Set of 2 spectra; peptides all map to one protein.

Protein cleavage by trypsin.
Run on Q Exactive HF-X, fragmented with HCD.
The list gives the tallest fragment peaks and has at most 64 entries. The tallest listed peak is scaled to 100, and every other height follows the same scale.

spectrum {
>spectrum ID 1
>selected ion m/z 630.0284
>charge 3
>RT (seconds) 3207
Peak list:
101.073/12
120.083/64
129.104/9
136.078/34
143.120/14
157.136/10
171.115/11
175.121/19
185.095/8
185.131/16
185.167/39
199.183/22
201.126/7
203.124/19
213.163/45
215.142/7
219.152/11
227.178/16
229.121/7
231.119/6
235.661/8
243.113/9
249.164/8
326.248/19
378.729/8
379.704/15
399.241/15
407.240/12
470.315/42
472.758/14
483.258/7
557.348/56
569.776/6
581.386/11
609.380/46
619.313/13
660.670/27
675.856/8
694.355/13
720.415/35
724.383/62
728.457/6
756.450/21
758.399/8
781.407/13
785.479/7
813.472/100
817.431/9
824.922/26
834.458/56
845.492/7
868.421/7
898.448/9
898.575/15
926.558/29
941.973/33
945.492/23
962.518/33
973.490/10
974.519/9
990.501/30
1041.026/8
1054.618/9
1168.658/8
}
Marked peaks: y1 at 175.121; y4 at 470.315; y4²⁺ at 235.661; y5 at 557.348; y6 at 720.415; y7 at 834.458; y8 at 962.518; b3 at 399.241; b5 at 609.380; b6 at 756.450; b6²⁺ at 378.729; b7 at 813.472; b7²⁺ at 407.240; b8 at 926.558; b9 at 1054.618; b10 at 1168.658; y7-NH3 at 817.431; y8-NH3 at 945.492; y8-H2O²⁺ at 472.758; a5 at 581.386; a6 at 728.457; a7 at 785.479; internal GI-CO at 143.120; internal GI at 171.115; internal SP at 185.095; internal QN at 243.113; immonium Q at 101.073; immonium F at 120.083; immonium Y at 136.078
Sequence: RLEPIFGIQNYSPVVR (0.99)

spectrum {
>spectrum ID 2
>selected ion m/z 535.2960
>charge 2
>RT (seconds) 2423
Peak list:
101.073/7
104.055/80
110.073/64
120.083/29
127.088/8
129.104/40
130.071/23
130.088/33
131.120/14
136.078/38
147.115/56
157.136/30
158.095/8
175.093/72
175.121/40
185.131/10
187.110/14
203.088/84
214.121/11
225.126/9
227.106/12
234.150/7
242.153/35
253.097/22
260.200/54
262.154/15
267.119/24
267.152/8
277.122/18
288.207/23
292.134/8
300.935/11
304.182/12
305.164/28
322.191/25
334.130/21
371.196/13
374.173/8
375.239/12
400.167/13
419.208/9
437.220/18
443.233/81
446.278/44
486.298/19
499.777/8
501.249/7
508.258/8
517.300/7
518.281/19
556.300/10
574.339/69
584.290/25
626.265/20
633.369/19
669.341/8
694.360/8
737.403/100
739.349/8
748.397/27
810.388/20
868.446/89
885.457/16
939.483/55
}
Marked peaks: y1 at 147.115; y2 at 260.200; y4 at 486.298; y5 at 633.369; y6 at 748.397; y7 at 885.457; y7²⁺ at 443.233; y8²⁺ at 499.777; b2 at 185.131; b3 at 322.191; b4 at 437.220; b5 at 584.290; b7 at 810.388; y1-H2O at 129.104; y1-NH3 at 130.088; b3-H2O at 304.182; b4-H2O at 419.208; a2 at 157.136; internal FPE at 374.173; internal HDF at 400.167; immonium H at 110.073; immonium F at 120.083
Sequence: ALHDFPEIK (0.99)

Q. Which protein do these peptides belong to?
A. Probable tRNA sulfurtransferase (thiI, A0AAW9JY19, Carnobacterium maltaromaticum).

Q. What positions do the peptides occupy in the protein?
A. ALHDFPEIK (34-42), RLEPIFGIQNYSPVVR (65-80).

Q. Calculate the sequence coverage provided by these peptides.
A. 6% of the sequence (25 out of 405 residues).